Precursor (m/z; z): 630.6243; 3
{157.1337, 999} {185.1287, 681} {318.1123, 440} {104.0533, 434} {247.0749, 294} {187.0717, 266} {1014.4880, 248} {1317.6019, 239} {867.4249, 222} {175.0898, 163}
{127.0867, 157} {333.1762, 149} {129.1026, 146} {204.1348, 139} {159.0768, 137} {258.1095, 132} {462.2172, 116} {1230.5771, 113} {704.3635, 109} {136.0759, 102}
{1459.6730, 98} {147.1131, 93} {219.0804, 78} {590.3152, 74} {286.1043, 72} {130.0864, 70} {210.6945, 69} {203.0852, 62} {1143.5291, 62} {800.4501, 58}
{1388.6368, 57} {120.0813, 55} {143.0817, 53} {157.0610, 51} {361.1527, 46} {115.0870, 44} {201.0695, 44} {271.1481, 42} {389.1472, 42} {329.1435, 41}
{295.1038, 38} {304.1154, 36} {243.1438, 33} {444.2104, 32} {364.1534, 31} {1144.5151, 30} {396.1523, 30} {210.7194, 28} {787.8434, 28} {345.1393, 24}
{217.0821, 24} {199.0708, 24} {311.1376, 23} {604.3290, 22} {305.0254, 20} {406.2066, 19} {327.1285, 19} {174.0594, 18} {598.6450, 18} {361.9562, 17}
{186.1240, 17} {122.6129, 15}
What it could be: unassigned
Neutral mass: 1888.851 Da

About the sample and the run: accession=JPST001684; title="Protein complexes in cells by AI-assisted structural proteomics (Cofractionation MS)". Sample from Bacillus subtilis subsp. subtilis str. 168. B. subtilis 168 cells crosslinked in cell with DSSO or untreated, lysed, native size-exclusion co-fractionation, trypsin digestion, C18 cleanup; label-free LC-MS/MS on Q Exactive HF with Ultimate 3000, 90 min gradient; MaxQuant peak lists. Conditions of this sample: strain: 168. Digested with trypsin.